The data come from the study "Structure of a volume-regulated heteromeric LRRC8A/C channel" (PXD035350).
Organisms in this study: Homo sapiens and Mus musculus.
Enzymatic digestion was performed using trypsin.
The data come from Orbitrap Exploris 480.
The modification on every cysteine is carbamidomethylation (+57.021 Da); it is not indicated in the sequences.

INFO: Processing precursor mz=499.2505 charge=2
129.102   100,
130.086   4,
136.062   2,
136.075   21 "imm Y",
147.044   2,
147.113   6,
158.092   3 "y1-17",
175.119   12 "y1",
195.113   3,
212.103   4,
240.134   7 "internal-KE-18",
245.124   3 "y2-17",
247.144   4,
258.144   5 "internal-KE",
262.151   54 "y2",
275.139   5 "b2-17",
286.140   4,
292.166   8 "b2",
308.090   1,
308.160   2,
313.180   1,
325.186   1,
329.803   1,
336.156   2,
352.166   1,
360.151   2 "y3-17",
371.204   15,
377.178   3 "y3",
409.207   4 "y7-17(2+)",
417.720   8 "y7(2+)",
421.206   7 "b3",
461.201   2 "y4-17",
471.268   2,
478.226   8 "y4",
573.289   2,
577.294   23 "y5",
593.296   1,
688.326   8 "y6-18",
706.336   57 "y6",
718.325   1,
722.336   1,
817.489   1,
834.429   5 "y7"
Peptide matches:
1. YKEVTDSR, probability 99%
PTMs: none
Elemental formula: C42H68N12O16
Precursor mass error: -1.2 ppm
Matched intensity: 60%
Measured neutral mass: 996.486 Da
Specificity: one end was not made by the enzyme
Stretches of unproven order: none